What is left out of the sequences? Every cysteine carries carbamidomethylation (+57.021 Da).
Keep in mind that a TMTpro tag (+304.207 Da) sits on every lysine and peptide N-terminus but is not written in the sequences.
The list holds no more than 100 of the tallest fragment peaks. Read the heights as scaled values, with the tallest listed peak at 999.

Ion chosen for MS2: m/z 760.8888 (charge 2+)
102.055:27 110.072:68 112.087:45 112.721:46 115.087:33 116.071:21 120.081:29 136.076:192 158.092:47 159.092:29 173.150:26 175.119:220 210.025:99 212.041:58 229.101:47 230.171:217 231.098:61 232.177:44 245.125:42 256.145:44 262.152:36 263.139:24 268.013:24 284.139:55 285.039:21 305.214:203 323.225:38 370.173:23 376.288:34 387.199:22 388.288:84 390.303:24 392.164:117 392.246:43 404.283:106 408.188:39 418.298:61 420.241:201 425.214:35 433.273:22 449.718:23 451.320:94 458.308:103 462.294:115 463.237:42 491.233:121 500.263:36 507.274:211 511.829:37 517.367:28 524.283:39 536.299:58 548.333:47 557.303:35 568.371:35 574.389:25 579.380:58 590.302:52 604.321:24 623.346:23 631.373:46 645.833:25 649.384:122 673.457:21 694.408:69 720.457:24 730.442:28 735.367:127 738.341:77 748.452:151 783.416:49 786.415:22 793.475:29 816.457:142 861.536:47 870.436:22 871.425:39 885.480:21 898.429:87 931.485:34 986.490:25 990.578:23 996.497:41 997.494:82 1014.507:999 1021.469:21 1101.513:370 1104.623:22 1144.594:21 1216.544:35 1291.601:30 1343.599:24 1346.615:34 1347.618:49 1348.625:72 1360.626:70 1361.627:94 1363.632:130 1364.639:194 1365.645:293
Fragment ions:
- y1, 175.119
- y2, 262.152
- y3, 425.214
- y4, 524.283
- y5, 623.346
- y6, 786.415
- y8, 1014.507
- b1, 392.246
- b2, 507.274
- b3, 604.321
- b4, 735.367
- b5, 898.429
- b6, 997.494
- y1-NH3, 158.092
- y2-NH3, 245.125
- y3-NH3, 408.188
- y8-H2O, 996.497
- a5, 870.436
- PMY internal, 392.164
- PMYV internal, 491.233
- PMYVV internal, 590.302
- imm R-NH3, 112.087
- imm Y, 136.076
- cleaved tag, 305.214
Candidate sequences:
1. SDPMYVVYSR (0.99)
Modifications: only the fixed ones | Chemical formula: C62[13C]7H106N14[15N]2O20S | Calculated mass: 1519.7666 Da | Error: -2.3 ppm | Intensity explained: 38% | Backbone bonds with an ion: 9 of 9 | Order not shown by the fragments: none

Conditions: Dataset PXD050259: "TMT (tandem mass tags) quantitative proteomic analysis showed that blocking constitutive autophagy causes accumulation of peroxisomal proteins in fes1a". Derived from Arabidopsis thaliana. Sample conditions: material: seedlings; medium: MS solid medium. Digestion was done with trypsin. Spectra were recorded on Q Exactive HF using HCD fragmentation.